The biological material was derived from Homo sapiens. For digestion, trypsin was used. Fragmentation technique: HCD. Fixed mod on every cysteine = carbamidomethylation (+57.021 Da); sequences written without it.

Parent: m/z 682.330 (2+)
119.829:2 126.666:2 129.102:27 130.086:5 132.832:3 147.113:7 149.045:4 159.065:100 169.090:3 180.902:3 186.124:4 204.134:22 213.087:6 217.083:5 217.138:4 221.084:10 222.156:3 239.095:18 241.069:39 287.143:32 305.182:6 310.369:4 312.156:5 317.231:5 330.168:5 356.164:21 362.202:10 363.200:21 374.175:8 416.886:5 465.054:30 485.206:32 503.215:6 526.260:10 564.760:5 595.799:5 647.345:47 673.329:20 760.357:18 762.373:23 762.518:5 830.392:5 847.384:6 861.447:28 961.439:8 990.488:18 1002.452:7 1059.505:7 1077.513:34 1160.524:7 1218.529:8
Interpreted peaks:
  147.11 y1+ +K
  204.13 y2+ +G
  305.18 y3+ +T
  362.20 y4+ +G
  647.35 y6+ +RE
  762.37 y7+ +D
  861.45 y8+ +V
  990.49 y9+ +E
  1077.51 y10+ +S
  595.80 y11++ +I
  287.14 b2+ +(ac)-MI
  374.18 b3+ +S
  503.22 b4+ +E
  1002.45 b8+
  1160.52 b10+ +GT
  129.10 y1-H2O+
  130.09 y1-NH3+
  186.12 y2-H2O+
  1059.51 y10-H2O+
  356.16 b3-H2O+
  485.21 b4-H2O+
  673.33 precursor-H2O++
  217.08 internal SE
  312.16 internal ISE-H2O
  330.17 internal ISE
Peptide matches: {"(ac)-MISEVDREGTGK": 0.99}
Monoisotopic mass: 1362.6449 Da; Backbone bonds with an ion: 10 of 11; From protein: Centrin-1 (CETN1, Q12798); Position in protein: 72-83; Organism: Homo sapiens; Measured neutral mass: 1362.645 Da